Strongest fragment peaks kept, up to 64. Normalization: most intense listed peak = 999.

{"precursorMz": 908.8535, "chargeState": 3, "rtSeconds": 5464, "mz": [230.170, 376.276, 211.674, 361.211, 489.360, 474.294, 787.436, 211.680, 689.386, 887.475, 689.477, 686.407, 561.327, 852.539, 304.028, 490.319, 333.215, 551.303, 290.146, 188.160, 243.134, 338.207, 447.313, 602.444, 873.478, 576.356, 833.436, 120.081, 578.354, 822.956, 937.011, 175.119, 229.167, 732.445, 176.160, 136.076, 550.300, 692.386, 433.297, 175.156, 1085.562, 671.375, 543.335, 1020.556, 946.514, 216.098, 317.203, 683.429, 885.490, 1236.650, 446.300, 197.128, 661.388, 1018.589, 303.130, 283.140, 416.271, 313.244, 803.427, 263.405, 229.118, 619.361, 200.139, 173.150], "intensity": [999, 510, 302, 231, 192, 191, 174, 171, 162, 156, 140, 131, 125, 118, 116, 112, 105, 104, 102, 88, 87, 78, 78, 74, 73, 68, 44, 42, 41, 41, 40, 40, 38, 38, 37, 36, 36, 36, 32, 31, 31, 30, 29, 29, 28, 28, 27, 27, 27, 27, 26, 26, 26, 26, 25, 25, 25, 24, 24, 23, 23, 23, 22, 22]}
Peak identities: imm Y at 136.08; internal SQ at 216.10; internal EV at 229.12; cleaved tag at 230.17; a1 at 333.22; b1 at 361.21; y1 at 376.28; a2 at 446.30; b2 at 474.29; y2 at 489.36; b3 at 561.33; y3 at 602.44; a4 at 661.39; b4-H2O at 671.38; internal PLK[TMT6plex]D at 683.43; b8 2+ at 686.41; b4 at 689.39; y4 at 689.48; b10 2+ at 787.44; b11 2+ at 822.96; y5 at 852.54; internal PLK[TMT6plex]DSD at 885.49; b12 2+ at 887.48; b13 2+ at 937.01; y14 2+ at 1018.59
Interpretation: [TMT6plex]-MLSQPLK[TMT6plex]DSDAEVYSIIK[TMT6plex]
P(correct): 99%
Also possible: none close
Mods: a TMT 6/10/11-plex tag on the N-terminus, a TMT 6/10/11-plex tag on K7 and a TMT 6/10/11-plex tag on K18
Molecular formula: C114[13C]12H209N24[15N]3O36S
Monoisotopic mass: 2723.5388 Da
Mass error: -0.0 ppm
Measured neutral mass: 2723.539 Da
Residues whose order the peaks leave open: P5-D8, S9-D10

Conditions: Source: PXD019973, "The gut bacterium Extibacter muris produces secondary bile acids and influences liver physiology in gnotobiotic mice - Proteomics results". The sample was prepared from Mus musculus. The sample: material: liver. Proteins were digested with trypsin. MS used: Q Exactive HF.